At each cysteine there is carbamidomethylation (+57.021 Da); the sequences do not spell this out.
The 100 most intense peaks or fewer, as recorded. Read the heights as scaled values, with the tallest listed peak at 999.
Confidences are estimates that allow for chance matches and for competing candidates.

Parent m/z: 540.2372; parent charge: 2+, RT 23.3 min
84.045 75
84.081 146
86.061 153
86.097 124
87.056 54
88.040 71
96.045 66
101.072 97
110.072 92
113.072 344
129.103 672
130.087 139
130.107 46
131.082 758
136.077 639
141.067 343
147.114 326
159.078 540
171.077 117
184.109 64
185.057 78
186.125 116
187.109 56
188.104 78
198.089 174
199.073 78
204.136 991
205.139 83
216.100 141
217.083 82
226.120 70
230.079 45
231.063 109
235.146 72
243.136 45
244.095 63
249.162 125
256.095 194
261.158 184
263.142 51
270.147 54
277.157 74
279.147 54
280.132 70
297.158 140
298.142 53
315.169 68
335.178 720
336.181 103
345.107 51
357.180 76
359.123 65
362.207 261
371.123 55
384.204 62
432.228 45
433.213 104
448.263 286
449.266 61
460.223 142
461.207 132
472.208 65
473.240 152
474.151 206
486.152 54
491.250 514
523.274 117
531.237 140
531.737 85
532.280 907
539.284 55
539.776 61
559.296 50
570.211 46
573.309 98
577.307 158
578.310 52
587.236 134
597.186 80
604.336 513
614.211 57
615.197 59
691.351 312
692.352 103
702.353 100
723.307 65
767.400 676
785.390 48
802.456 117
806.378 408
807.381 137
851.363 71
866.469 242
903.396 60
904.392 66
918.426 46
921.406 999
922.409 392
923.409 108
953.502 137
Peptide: GTDDNELMGK [0.99]
Calculated monoisotopic mass: 1078.4601 Da; Explained intensity: 57%; Residues whose order the peaks leave open: G1-T2
Explained peaks: 147.114 is y1; 204.136 is y2; 335.178 is y3; 448.263 is y4; 577.307 is y5; 691.351 is y6; 806.378 is y7; 921.406 is y8; 461.207 is y8²⁺; 159.078 is b2; 129.103 is y1-H2O; 130.087 is y1-NH3; 186.125 is y2-H2O; 187.109 is y2-NH3; 559.296 is y5-H2O; 903.396 is y8-H2O; 141.067 is b2-H2O; 256.095 is b3-H2O; 371.123 is b4-H2O; 486.152 is b5-NH3; 614.211 is b6-H2O; 615.197 is b6-NH3; 131.082 is a2; 531.237 is prec-H2O²⁺; 199.073 is int TD-H2O; 216.100 is int NE-CO; 217.083 is int TD; 230.079 is int DN; 231.063 is int DD; 243.136 is int EL; 244.095 is int NE; 345.107 is int DDN; 357.180 is int NEL; 359.123 is int DNE; 472.208 is int DNEL; 474.151 is int DDNE; 84.045 is imm(E-H2O); 84.081 is imm(K-NH3); 86.097 is imm(L/I); 87.056 is imm(N); 88.040 is imm(D); 130.107 is y1-H2O iso1; 205.139 is y2 iso1; 336.181 is y3 iso1; 449.266 is y4 iso1; 531.737 is prec-H2O²⁺ iso1; 578.310 is y5 iso1; 692.352 is y6 iso1; 807.381 is y7 iso1; 904.392 is y8-H2O iso1; 922.409 is y8 iso1; 923.409 is y8 iso2

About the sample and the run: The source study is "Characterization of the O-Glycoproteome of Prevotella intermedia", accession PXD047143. In terms of species, the sample is from Prevotella intermedia ATCC 25611 = DSM 20706. Sample conditions: strain: ATCC 25611. Digestion was done with trypsin. The mass spectrometer used for acquisition was Orbitrap Fusion Lumos.